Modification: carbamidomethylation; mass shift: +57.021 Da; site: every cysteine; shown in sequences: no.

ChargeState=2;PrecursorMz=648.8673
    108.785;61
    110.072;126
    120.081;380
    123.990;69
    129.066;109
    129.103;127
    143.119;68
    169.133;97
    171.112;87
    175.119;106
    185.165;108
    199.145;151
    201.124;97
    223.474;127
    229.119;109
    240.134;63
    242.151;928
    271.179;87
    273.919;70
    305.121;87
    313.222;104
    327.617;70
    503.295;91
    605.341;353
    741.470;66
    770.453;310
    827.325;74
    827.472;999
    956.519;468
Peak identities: 129.07 -> b2, 143.12 -> int. GI-CO, 171.11 -> int. GI, 175.12 -> y1, 201.12 -> int. VE-CO, 229.12 -> int. VE, 242.15 -> b3, 503.30 -> y5, 770.45 -> y8, 827.47 -> y9, 956.52 -> y10
Match: AGIVEGPVAAVSAR, 99%
PTMs: none
Monoisotopic mass: 1295.7197 Da
Error: +0.2 ppm
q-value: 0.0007
Protein: Uncharacterized protein (SMACR_08289, A0A8S8ZPF2)
Species: Sordaria macrospora

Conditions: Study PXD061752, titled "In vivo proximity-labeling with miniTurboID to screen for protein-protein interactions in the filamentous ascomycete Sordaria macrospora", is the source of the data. The sample under study is from Sordaria macrospora. Proximity labeling (BioID) with a smaller miniTurboID biotin ligase was tested in the filamentous fungus Sordaria macrospora, using the STRIPAK interactor SCI1 as bait. Strains expressing SCI1-TurboID, SCI1-miniTurboID (complementing a sci1 deletion) or free TurboID (control) were grown in three biological replicates, and biotinylated proteins were enriched and identified by label-free LC-MS. Sample details: material: mycelium, biotin affinity-enriched proteins; medium: Biomalt maize medium. Proteins were digested with trypsin. The spectra were recorded on Q Exactive HF. The peak lists were processed by MaxQuant, which moves fragments of known charge to their 1+ m/z.